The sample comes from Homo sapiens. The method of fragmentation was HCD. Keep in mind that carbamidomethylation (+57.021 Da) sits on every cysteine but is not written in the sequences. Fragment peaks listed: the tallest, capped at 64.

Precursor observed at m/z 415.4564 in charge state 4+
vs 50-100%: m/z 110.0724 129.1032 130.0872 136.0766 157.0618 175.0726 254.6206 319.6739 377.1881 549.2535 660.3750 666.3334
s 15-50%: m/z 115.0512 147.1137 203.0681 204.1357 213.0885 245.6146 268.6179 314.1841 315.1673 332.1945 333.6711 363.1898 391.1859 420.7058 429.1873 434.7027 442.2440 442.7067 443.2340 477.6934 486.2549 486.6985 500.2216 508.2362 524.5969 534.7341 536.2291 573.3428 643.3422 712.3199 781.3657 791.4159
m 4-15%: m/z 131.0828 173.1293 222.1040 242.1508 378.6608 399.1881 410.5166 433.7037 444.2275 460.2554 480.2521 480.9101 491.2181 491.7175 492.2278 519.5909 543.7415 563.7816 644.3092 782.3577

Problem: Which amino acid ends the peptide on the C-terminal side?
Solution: Lysine, i.e. K.

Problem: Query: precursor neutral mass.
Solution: Applying (m/z − 1.00728) × 4 yields 1657.796 Da.

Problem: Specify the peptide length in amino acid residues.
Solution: A total of 15 residues.

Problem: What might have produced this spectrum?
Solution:
* SDGSDRLHMSLQQGK | secure, 99%

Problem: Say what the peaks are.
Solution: immonium H = 110.0724 | y1-H2O = 129.1032 | y1-NH3 = 130.0872 | y1 = 147.1137 | a2 = 175.0726 | b2 = 203.0681 | y2 = 204.1357 | y3-H2O = 314.1841 | y3-NH3 = 315.1673 | y3 = 332.1945 | b8 2+ = 434.7027 | y4-H2O = 442.2440 | y4-NH3 = 443.2340 | y4 = 460.2554 | y13 3+ = 486.2549 | b9-H2O 2+ = 491.2181 | b9-NH3 2+ = 491.7175 | b9 2+ = 500.2216 | y14 3+ = 524.5969 | b10-H2O 2+ = 534.7341 | b10 2+ = 543.7415 | y5 = 573.3428 | y6-NH3 = 643.3422 | y6 = 660.3750 | y7 = 791.4159

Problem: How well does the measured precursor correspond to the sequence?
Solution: The mass error is +7.4 ppm, as the calculated m/z is 415.4533.

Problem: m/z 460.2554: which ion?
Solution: m/z 460.2554 is y4: the last 4 residues (QQGK), charge 1+.